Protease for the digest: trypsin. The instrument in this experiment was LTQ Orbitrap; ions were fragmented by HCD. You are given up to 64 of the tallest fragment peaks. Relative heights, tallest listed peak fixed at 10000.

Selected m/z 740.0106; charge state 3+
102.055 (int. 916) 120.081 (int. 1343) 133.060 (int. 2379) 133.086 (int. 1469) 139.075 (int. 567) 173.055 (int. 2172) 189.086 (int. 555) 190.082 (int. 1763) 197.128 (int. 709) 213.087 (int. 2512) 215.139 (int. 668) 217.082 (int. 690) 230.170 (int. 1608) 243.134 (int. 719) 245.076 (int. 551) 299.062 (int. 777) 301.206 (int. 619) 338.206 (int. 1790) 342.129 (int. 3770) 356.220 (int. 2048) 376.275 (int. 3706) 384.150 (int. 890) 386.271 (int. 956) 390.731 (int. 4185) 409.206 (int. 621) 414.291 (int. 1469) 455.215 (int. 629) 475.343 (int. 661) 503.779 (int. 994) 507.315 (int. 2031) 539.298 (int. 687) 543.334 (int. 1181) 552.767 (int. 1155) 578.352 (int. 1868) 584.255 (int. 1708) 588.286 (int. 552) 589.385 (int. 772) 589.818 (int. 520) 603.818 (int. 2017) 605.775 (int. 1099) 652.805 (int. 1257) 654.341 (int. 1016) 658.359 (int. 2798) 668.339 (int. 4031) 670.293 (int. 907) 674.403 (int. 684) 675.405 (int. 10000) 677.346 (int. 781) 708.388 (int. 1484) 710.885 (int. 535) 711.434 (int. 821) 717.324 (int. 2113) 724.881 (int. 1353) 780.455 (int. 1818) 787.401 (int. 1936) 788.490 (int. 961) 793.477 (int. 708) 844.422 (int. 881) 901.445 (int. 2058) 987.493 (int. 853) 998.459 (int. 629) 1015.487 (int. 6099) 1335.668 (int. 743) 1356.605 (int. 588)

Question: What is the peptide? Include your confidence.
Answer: [TMT6plex]-AIEDEGGNPDEIEITSEGN, 0.99

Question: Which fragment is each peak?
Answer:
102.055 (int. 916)[immonium E] 120.081 (int. 1343)[?] 133.060 (int. 2379)[y1] 133.086 (int. 1469)[?] 139.075 (int. 567)[?] 173.055 (int. 2172)[y2-NH3] 189.086 (int. 555)[?] 190.082 (int. 1763)[y2] 197.128 (int. 709)[?] 213.087 (int. 2512)[?] 215.139 (int. 668)[?] 217.082 (int. 690)[?] 230.170 (int. 1608)[intact tag] 243.134 (int. 719)[?] 245.076 (int. 551)[?] 299.062 (int. 777)[?] 301.206 (int. 619)[b1] 338.206 (int. 1790)[?] 342.129 (int. 3770)[PDE internal] 356.220 (int. 2048)[?] 376.275 (int. 3706)[?] 384.150 (int. 890)[GNPD internal] 386.271 (int. 956)[?] 390.731 (int. 4185)[?] 409.206 (int. 621)[?] 414.291 (int. 1469)[b2] 455.215 (int. 629)[PDEI internal] 475.343 (int. 661)[?] 503.779 (int. 994)[?] 507.315 (int. 2031)[?] 539.298 (int. 687)[?] 543.334 (int. 1181)[b3] 552.767 (int. 1155)[?] 578.352 (int. 1868)[?] 584.255 (int. 1708)[PDEIE internal] 588.286 (int. 552)[?] 589.385 (int. 772)[?] 589.818 (int. 520)[?] 603.818 (int. 2017)[?] 605.775 (int. 1099)[?] 652.805 (int. 1257)[?] 654.341 (int. 1016)[?] 658.359 (int. 2798)[b4] 668.339 (int. 4031)[?] 670.293 (int. 907)[?] 674.403 (int. 684)[?] 675.405 (int. 10000)[?] 677.346 (int. 781)[?] 708.388 (int. 1484)[?] 710.885 (int. 535)[?] 711.434 (int. 821)[?] 717.324 (int. 2113)[?] 724.881 (int. 1353)[?] 780.455 (int. 1818)[?] 787.401 (int. 1936)[b5] 788.490 (int. 961)[?] 793.477 (int. 708)[?] 844.422 (int. 881)[b6] 901.445 (int. 2058)[b7] 987.493 (int. 853)[a8] 998.459 (int. 629)[b8-NH3] 1015.487 (int. 6099)[b8] 1335.668 (int. 743)[?] 1356.605 (int. 588)[b11]